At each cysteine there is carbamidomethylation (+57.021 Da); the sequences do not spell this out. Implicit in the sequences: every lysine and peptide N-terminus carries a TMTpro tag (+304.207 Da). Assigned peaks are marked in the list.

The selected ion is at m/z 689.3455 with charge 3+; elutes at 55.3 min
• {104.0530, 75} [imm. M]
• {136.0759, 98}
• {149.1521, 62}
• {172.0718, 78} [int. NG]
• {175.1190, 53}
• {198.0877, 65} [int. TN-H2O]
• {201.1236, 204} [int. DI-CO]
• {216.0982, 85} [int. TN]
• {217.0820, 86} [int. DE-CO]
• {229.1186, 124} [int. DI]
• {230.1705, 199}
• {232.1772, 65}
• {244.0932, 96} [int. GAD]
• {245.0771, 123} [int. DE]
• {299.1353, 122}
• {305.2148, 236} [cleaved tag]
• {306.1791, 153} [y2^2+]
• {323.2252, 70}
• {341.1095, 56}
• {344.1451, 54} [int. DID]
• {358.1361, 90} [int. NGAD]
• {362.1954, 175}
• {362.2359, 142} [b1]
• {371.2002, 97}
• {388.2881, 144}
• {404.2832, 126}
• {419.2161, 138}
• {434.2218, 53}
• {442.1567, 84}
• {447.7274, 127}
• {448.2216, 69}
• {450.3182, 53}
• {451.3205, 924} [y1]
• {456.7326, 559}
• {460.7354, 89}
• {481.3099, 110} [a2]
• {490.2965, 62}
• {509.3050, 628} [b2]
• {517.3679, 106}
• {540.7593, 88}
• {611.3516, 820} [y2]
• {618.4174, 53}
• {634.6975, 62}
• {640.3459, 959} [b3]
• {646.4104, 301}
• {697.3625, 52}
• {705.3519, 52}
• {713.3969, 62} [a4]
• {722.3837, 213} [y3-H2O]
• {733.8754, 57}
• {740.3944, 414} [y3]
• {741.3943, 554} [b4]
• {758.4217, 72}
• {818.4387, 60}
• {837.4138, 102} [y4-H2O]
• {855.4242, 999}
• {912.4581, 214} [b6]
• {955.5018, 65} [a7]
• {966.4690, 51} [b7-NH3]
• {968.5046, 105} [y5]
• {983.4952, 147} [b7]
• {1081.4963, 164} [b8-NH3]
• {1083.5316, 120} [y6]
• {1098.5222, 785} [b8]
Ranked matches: {"GFMTNGADIDECK": 0.99}
Theoretical neutral mass: 2065.0106 Da | Mass error: +2.0 ppm | Backbone bonds with an ion: 10 of 12 | Protein: Fibrillin-1 (Fbn1, Q61554) | Organism: Mus musculus | Neutral mass: 2065.015 Da | Residues the ladder does not order: N5-G6, I9-D10

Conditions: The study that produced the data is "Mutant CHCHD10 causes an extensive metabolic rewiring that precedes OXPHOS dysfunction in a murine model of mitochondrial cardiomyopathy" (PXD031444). The sample derives from Mus musculus. Sample conditions: material: heart. Digestion of the proteins employed trypsin. Mass spectrometer: Orbitrap Fusion Lumos. Fragmentation method: HCD.